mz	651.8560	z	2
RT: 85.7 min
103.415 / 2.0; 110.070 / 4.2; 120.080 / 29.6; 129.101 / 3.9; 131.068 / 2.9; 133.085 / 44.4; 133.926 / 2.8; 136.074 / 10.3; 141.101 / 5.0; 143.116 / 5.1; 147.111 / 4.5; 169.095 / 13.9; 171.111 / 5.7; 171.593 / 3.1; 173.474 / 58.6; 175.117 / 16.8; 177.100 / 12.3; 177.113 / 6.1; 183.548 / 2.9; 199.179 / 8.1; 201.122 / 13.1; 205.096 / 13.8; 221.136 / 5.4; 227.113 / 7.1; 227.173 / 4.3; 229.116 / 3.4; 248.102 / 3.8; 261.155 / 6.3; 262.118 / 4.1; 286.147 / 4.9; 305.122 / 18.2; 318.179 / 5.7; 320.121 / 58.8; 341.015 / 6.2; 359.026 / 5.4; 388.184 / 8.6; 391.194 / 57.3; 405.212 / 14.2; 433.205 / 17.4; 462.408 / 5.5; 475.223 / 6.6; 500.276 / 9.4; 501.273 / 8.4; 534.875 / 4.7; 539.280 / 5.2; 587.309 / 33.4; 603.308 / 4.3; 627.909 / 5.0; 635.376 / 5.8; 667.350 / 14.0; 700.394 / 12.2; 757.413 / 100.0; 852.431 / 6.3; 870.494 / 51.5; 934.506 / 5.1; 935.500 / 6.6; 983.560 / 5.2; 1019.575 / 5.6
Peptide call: GFDILGISPVER [very high]
Modified residues: none
Molecular formula: C59H95N15O18
Calculated mass: 1301.6980 Da
Share of listed intensity explained: 53%
Bond coverage: 8 of 11
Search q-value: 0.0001
Order not fixed by the main ion series: G1-F2, P9-E11
Identified fragments:
ion	m/z
y1	175.117
y4	500.276
y5	587.309
y6	700.394
y7	757.413
y8	870.494
b2	205.096
b3	320.121
b4	433.205
b6	603.308
y2-H2O	286.147
a2	177.100
a4	405.212
LG-CO internal	143.116
LG internal	171.111
IL-CO internal	199.179
IS internal	201.122
IL internal	227.173
DI internal	229.116
imm. F	120.080

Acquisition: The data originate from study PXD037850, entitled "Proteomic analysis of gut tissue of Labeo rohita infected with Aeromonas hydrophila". The specimen is from Labeo rohita. The sample: material: intestine tissue; treatment: vehicle (PBS injection); time: 48 hours post infection. Proteolysis was carried out with trypsin. MS2 spectra: HCD, acquired on Orbitrap Fusion.